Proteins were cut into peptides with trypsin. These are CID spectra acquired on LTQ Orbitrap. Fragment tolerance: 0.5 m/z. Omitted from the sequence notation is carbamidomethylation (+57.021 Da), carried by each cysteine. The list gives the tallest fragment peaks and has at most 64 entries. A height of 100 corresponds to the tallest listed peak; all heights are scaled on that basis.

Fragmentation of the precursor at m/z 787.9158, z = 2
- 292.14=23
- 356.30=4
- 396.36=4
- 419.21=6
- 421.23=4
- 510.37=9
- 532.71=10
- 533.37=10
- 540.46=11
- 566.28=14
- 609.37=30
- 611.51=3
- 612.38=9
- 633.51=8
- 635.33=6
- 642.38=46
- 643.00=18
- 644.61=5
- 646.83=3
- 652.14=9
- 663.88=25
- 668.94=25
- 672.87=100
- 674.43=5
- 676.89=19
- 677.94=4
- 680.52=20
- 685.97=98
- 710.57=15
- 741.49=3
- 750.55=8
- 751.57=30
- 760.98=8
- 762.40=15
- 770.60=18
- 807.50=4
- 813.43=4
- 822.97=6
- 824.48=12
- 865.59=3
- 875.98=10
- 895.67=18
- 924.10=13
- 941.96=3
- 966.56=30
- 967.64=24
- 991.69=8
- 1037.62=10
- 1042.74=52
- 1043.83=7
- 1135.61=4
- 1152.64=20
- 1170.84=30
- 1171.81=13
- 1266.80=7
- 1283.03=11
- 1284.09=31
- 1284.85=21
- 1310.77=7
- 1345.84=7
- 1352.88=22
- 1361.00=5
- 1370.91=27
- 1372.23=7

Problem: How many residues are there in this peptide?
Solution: Length: 14 residues.

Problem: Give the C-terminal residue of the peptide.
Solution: Tryptophan [W].

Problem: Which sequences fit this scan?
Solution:
  LVPLDATNAFQLSW - near certain

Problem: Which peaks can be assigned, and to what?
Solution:
mz,ion
1042.74,b10
966.56,y8
609.37,b6
1170.84,b11
751.57,y6
1370.91,b13
967.64,y8 13C
1352.88,b13-H2O
1152.64,y10
680.52,y5
895.67,b9
710.57,b7
1171.81,b11 13C
824.48,b8
1037.62,y9
533.37,y4
1345.84,y12-NH3
1266.80,b12-NH3
1043.83,b10 13C
807.50,b8-NH3
1135.61,y10-NH3
865.59,y7